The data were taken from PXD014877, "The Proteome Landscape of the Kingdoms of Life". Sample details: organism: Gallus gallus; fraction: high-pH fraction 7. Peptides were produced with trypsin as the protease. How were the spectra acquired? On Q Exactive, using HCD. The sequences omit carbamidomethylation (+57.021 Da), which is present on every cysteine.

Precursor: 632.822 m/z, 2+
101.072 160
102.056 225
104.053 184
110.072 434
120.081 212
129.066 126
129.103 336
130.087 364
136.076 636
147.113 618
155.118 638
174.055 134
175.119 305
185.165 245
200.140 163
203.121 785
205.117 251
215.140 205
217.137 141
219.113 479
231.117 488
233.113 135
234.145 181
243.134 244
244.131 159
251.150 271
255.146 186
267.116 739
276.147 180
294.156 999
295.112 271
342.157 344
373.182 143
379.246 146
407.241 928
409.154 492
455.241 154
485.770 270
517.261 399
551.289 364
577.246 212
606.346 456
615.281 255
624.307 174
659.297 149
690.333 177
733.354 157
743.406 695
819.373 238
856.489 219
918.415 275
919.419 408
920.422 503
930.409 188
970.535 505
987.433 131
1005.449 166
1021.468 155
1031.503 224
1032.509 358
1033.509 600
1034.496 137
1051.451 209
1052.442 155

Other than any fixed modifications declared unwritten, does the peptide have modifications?
No, none.

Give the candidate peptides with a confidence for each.
YMNLHSTTGIK
Confidence: 99%

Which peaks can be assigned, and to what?
a2 = 267.116, y7 = 743.406, imm(Y) = 136.076, y1 = 147.113, y9 = 970.535, b3 = 409.154, y6 = 606.346, imm(H) = 110.072, y1-NH3 = 130.087, y10 2+ = 551.289, y1-H2O = 129.103, b2 = 295.112, y9 2+ = 485.770, y8 = 856.489, b8-H2O = 930.409, imm(M) = 104.053, parent-NH3 2+ = 624.307, b9 = 1005.449, b5 = 659.297, b9-H2O = 987.433